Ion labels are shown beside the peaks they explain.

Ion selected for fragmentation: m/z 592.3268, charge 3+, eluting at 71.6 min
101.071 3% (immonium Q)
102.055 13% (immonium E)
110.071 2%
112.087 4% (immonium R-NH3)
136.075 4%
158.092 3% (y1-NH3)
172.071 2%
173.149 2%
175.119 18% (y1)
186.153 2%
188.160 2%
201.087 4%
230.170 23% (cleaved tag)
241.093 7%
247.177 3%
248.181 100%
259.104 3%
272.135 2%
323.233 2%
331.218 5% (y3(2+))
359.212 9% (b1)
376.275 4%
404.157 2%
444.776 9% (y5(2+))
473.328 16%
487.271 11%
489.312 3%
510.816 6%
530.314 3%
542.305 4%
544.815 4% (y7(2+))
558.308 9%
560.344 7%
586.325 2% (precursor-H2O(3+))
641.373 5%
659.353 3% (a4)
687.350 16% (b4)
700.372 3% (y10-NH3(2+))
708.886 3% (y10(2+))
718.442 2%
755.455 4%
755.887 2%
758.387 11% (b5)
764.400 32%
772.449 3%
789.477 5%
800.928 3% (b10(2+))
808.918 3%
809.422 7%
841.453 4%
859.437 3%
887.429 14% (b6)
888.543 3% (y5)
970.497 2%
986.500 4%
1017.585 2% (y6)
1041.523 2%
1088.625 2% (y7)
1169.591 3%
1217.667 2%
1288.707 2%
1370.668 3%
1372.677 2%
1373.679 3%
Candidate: [+229.1629]-EAEQAERAK[+229.1629]ER (0.85)
Chemical formula: C68[13C]8H129N21[15N]2O25 | Calculated monoisotopic mass: 1773.9739 Da | Precursor mass error: -8.6 ppm | Bonds covered: 6 of 10 | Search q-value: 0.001 | From protein: Apoptotic chromatin condensation inducer in the nucleus (Acin1, Q9JIX8) | Protein positions: 1237-1247 | Observed mass: 1773.959 Da

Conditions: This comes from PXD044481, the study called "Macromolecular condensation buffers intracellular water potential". Source organism: Mus musculus. Sample details: material: primary lung fibroblasts; tmt channels: control, hypoosmotic, hyperosmotic, low temperature, high temperature (duplicates) mixed in one run. The peptides result from digestion with trypsin. Which instrument and fragmentation? Q Exactive and HCD.